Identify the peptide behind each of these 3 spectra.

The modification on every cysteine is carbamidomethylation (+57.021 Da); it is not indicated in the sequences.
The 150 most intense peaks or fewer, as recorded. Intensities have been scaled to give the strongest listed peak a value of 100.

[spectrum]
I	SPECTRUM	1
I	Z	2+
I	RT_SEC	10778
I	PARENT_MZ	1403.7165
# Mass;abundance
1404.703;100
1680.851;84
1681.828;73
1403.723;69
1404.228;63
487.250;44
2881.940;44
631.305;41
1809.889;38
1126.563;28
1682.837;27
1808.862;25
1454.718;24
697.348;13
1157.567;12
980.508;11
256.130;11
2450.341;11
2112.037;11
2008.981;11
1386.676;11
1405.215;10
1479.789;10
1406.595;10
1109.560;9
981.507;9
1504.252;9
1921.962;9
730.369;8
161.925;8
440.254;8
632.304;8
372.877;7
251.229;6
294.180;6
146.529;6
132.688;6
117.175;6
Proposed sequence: PSALAQETSLGAPEPLSGEQLVGSPQDK (good)
Species: Homo sapiens
What each peak is: 487.25: y4, 631.31: y6, 730.37: y7, 1157.57: y11, 1454.72: y14, 1680.85: y16, 1808.86: y18, 1921.96: y19, 2008.98: y20, 256.13: b3, 440.25: b5, 697.35: b7, 1126.56: b12, 980.51: b10-H2O, 1109.56: b12-NH3, 632.30: y6 M+1, 981.51: b10-H2O M+1

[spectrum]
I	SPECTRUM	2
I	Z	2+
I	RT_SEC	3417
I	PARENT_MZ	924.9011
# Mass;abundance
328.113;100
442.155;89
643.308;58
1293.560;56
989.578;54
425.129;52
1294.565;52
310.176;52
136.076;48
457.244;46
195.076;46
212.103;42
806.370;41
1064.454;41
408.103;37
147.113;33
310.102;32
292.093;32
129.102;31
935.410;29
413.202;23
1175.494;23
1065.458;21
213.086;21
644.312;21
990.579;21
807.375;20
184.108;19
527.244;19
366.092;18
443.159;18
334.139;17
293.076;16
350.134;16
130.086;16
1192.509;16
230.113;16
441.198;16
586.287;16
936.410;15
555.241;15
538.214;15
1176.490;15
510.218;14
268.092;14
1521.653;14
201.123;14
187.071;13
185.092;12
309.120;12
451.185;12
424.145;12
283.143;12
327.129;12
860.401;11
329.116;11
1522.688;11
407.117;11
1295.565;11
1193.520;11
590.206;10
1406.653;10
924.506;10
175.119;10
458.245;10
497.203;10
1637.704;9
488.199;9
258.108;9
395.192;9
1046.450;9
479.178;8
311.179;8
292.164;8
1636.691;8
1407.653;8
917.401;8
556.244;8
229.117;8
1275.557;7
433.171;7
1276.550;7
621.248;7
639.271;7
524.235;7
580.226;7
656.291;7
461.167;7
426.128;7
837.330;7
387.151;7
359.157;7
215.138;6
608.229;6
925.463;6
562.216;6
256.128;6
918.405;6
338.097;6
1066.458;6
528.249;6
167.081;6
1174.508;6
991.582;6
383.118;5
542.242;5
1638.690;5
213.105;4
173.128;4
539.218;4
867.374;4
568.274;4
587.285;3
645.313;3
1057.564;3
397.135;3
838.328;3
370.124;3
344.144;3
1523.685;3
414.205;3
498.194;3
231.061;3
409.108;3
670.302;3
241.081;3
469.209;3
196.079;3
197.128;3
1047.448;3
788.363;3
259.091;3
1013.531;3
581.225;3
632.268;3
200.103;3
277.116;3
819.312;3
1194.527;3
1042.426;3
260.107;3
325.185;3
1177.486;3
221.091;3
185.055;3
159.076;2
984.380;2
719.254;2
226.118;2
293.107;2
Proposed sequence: NPDDITQEEYGEFYK with an M+1 precursor (good)
Species: Homo sapiens
What each peak is: 147.11: y1, 310.18: y2, 457.24: y3, 586.29: y4, 643.31: y5, 806.37: y6, 935.41: y7, 1064.45: y8, 1192.51: y9, 1293.56: y10, 1406.65: y11, 1636.69: y13, 867.37: y14^2, 212.10: b2, 327.13: b3, 442.16: b4, 555.24: b5, 656.29: b6, 1042.43: b9, 129.10: y1-H2O, 130.09: y1-NH3, 292.16: y2-H2O, 568.27: y4-H2O, 788.36: y6-H2O, 917.40: y7-H2O, 1046.45: y8-H2O, 1174.51: y9-H2O, 1175.49: y9-NH3, 1275.56: y10-H2O, 195.08: b2-NH3, 309.12: b3-H2O, 310.10: b3-NH3, 424.15: b4-H2O, 425.13: b4-NH3, 538.21: b5-NH3, 184.11: a2, 527.24: a5, 159.08: int GE-CO, 185.09: int PD-CO, 187.07: int GE, 197.13: int IT-H2O, 201.12: int DI-CO, 213.09: int PD, 215.14: int IT, 221.09: int YG, 229.12: int DI, 230.11: int TQ, 231.06: int DD, 241.08: int EE-H2O, 258.11: int QE, 259.09: int EE, 277.12: int EF, 328.11: int PDD, 334.14: int GEF, 344.14: int DDI, 350.13: int EYG, 359.16: int TQE, 387.15: int QEE, 441.20: int PDDI, 479.18: int EEYG, 488.20: int TQEE, 497.20: int YGEF, 542.24: int PDDIT, 670.30: int PDDITQ, 136.08: Y immonium, 196.08: b2-NH3 M+1, 213.11: b2 M+1, 311.18: y2 M+1, 329.12: int PDD M+1, 426.13: b4-NH3 M+1, 443.16: b4 M+1, 458.25: y3 M+1, 528.25: a5 M+1, 539.22: b5-NH3 M+1, 556.24: b5 M+1, 587.29: y4 M+1, 644.31: y5 M+1, 645.31: y5 M+2, 807.38: y6 M+1, 918.41: y7-H2O M+1, 936.41: y7 M+1, 1047.45: y8-H2O M+1, 1065.46: y8 M+1, 1066.46: y8 M+2, 1176.49: y9-NH3 M+1, 1177.49: y9-NH3 M+2, 1193.52: y9 M+1, 1194.53: y9 M+2, 1276.55: y10-H2O M+1, 1294.57: y10 M+1, 1295.57: y10 M+2, 1407.65: y11 M+1, 1637.70: y13 M+1

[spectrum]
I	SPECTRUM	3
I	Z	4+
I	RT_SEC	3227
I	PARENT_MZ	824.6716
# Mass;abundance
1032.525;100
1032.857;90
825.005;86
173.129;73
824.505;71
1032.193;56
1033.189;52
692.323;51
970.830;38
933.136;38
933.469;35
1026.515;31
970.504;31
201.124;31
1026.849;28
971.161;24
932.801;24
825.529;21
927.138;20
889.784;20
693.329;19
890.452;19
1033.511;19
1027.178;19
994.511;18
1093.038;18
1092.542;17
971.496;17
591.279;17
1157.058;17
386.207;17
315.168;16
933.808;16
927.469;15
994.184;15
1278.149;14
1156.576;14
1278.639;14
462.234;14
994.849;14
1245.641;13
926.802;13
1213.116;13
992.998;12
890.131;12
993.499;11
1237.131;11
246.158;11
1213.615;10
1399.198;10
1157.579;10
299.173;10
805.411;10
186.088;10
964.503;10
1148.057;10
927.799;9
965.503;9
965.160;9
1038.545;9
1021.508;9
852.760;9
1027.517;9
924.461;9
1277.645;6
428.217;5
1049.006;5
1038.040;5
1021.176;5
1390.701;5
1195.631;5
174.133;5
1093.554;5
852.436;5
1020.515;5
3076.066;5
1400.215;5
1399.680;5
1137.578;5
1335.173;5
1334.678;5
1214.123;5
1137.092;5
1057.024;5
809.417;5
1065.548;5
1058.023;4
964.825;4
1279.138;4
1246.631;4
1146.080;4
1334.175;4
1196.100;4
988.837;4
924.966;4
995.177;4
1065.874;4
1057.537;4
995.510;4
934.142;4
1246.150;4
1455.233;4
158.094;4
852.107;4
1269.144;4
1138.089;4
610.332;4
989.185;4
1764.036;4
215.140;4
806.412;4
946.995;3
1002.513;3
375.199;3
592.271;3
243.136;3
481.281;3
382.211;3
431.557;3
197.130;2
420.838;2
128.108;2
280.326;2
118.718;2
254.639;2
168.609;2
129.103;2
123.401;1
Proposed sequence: TVNALEIELQAQHNLRDSLENTLTESEAR with an M+1 precursor (good)
What each peak is: 246.16: y2, 375.20: y3, 462.23: y4, 591.28: y5, 692.32: y6, 805.41: y7, 1020.52: y9, 924.46: y16^2, 993.00: y17^2, 1057.02: y18^2, 1092.54: y19^2, 1156.58: y20^2, 1213.12: y21^2, 1277.65: y22^2, 852.11: y22^3, 1334.18: y23^2, 889.78: y23^3, 932.80: y24^3, 1455.23: y25^2, 970.50: y25^3, 994.18: y26^3, 1032.19: y27^3, 201.12: b2, 315.17: b3, 386.21: b4, 1245.64: b22^2, 158.09: y1-NH3, 1148.06: y20-NH3^2, 1269.14: y22-NH3^2, 481.28: b5-H2O, 610.33: b6-H2O, 964.50: b17-H2O^2, 1237.13: b22-NH3^2, 173.13: a2, 186.09: int NA, 197.13: int TL-H2O, 215.14: int TL, 243.14: int LE, 299.17: int NAL, 428.22: int NALE, 174.13: a2 M+1, 693.33: y6 M+1, 806.41: y7 M+1, 852.44: y22^3 M+1, 924.97: y16^2 M+1, 933.14: y24^3 M+1, 933.47: y24^3 M+2, 933.81: y24^3 M+3, 970.83: y25^3 M+1, 971.16: y25^3 M+2, 971.50: y25^3 M+3, 993.50: y17^2 M+1, 994.51: y26^3 M+1, 994.85: y26^3 M+2, 995.18: y26^3 M+3, 1032.53: y27^3 M+1, 1032.86: y27^3 M+2, 1033.19: y27^3 M+3, 1093.04: y19^2 M+1, 1213.62: y21^2 M+1, 1214.12: y21^2 M+2, 1246.15: b22^2 M+1, 1278.15: y22^2 M+1, 1334.68: y23^2 M+1, 1335.17: y23^2 M+2

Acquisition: The material is from Homo sapiens. Cleaved with trypsin. The fragments were produced by HCD.